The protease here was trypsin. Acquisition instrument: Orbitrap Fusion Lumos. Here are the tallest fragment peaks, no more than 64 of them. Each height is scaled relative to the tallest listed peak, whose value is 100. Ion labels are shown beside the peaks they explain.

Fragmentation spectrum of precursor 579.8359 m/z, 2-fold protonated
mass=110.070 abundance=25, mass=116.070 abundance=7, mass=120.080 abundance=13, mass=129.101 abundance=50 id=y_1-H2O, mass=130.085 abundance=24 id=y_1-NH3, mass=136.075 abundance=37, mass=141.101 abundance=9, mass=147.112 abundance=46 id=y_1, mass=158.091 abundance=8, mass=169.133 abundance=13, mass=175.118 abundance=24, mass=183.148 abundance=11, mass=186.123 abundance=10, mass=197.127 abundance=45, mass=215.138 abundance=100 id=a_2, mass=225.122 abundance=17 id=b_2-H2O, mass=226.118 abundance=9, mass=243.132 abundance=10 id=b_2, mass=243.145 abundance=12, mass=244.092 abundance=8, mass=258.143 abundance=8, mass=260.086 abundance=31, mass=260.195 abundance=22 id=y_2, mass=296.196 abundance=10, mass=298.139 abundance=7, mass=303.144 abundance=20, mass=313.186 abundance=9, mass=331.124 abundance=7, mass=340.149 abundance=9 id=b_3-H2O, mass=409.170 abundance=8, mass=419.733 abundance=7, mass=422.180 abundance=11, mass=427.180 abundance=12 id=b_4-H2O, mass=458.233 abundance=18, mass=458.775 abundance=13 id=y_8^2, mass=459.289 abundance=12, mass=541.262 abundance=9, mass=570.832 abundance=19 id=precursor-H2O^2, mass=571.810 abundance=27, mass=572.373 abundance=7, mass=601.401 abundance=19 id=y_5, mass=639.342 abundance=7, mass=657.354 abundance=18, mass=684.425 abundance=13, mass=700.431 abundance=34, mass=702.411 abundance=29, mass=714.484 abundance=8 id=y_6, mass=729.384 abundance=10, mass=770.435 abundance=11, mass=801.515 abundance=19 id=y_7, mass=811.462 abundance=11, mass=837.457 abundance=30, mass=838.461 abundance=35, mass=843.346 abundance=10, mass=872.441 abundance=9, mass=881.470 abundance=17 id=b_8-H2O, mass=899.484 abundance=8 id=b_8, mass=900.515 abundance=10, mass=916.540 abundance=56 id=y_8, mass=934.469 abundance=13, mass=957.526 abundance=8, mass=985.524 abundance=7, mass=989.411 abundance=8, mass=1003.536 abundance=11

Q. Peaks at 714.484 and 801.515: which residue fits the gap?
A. They sit 87.031 apart, and that matches serine (S) (residue mass 87.032).

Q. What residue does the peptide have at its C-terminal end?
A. It is lysine (K).

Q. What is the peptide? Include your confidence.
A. EIDSLNKVLK
Conf.: 99%

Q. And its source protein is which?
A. Phosphoglycerate kinase (pgk, A1E5U7), residues 174 to 183.

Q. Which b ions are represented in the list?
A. b2 and b8.